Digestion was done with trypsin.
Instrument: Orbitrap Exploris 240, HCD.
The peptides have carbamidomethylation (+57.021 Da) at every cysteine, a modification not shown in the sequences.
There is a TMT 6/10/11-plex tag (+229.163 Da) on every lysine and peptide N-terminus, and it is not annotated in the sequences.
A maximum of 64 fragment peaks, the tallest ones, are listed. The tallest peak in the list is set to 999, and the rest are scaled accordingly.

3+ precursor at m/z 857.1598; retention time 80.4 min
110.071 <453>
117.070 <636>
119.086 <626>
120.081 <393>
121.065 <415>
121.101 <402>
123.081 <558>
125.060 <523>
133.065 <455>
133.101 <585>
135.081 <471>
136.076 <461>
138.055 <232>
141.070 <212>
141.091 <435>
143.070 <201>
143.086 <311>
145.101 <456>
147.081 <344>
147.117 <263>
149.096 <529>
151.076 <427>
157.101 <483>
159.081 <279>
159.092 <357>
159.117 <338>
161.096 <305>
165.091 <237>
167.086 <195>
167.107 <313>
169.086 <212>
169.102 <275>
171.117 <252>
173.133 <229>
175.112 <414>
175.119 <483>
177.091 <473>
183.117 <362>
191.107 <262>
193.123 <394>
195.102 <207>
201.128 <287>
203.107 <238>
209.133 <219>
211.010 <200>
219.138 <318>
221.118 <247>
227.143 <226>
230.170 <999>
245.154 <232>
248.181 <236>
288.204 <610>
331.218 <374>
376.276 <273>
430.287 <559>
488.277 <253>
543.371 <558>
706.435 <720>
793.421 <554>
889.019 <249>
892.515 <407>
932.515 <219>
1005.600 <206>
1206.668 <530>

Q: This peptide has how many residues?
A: It has 17 residues.

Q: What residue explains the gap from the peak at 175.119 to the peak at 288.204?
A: The spacing comes out at 113.085. That corresponds to leucine or isoleucine (L/I), residue mass 113.084.

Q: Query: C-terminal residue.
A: R = arginine.

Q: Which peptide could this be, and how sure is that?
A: TVIYWLAEVKDYNVEIR, probability 99%

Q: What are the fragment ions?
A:
136.08 Y immonium
159.09 W immonium
175.12 y(1)
230.17 cleaved tag
288.20 y(2)
331.22 b(1)
430.29 b(2)
543.37 b(3)
706.44 b(4)
793.42 y(6)
889.02 b(11)++
892.52 b(5)
932.52 y(13)++
1005.60 b(6)

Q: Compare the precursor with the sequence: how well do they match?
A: Taking 857.1525 as the calculated m/z, the error equals +8.5 ppm.

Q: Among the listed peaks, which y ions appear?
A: y1, y2, y6 and y13.

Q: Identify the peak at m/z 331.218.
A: The peak at m/z 331.218 belongs to b(1), i.e. the first residue (T), charge 1+.

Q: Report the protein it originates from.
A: Bis(5'-nucleosyl)-tetraphosphatase [asymmetrical] (Nudt2, P56380), residues 90 to 106.